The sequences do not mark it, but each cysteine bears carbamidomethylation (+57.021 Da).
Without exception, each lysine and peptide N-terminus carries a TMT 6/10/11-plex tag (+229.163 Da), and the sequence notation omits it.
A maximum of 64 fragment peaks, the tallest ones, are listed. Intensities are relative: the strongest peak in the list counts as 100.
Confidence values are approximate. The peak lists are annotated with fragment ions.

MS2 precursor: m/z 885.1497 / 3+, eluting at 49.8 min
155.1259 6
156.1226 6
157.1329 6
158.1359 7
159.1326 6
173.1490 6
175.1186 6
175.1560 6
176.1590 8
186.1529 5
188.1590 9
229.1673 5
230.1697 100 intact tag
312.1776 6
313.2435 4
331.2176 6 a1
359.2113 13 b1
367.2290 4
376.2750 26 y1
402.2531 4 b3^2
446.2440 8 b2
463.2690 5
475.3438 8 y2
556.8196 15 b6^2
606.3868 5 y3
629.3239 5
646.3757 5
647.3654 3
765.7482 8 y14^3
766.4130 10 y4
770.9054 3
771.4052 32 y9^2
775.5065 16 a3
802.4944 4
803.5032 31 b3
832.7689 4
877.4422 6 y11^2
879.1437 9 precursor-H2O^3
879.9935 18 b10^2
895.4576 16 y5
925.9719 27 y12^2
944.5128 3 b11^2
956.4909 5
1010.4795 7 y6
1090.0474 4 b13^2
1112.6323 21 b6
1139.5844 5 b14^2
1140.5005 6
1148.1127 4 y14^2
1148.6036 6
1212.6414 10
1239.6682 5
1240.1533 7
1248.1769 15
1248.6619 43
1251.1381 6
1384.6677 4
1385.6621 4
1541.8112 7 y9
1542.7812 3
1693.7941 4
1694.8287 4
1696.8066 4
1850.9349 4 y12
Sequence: ESKPPDSSKDECMVK
Conf.: near certain
Formula: C102[13C]16H197N23[15N]4O36S2; Share of listed intensity explained: 63%; Bonds covered: 11 of 14; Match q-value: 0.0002; Neutral mass: 2652.427 Da

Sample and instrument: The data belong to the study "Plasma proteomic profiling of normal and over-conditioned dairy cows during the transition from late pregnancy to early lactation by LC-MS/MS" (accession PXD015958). Organism(s): Bos taurus. Sample conditions: strain: Holstein; material: blood plasma. Enzyme: trypsin. Analysis was carried out on Q Exactive Plus.